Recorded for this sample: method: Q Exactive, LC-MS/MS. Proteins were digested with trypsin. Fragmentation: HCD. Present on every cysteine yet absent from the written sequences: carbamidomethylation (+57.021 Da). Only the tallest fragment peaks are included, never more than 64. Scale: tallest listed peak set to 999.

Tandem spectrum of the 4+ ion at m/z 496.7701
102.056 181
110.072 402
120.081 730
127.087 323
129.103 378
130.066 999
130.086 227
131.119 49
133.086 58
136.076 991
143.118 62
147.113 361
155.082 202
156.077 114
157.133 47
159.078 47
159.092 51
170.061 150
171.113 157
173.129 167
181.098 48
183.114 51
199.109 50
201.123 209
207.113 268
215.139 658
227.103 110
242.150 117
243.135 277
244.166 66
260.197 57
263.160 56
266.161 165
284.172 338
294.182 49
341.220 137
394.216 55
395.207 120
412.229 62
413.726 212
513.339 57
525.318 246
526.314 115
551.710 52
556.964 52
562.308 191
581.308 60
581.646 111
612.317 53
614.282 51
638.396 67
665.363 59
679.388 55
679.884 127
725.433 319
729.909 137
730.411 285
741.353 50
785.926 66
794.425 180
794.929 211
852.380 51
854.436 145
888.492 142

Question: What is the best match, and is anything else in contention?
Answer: LQ[Deamidated]GPETARELYSILQHK
Posterior probability: 0.98

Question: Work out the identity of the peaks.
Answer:
Imm-Y: 136.08
a2: 215.14
Imm-H: 110.07
y1-H2O: 129.10
y1: 147.11
y2: 284.17
int GP-CO: 127.09
y6: 725.43
b2: 243.14
y4: 525.32
y1-NH3: 130.09
y13^2 13C: 794.93
int SI: 201.12
int GP: 155.08
y14^3: 562.31
Imm-E: 102.06
y13^2: 794.43
int SI-CO: 173.13
y2-H2O: 266.16
b8: 854.44
y7: 888.49
y12^2: 729.91
y3-NH3: 395.21
int LQ: 242.15
y15^3 13C: 581.65
int PE: 227.10
y5: 638.40
y13-NH3^2: 785.93
y3: 412.23
y15^3: 581.31
y4^2: 263.16
y11^2: 679.39
int SI-H2O: 183.11
int PE-CO: 199.11

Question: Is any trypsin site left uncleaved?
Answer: 1 missed, following R8.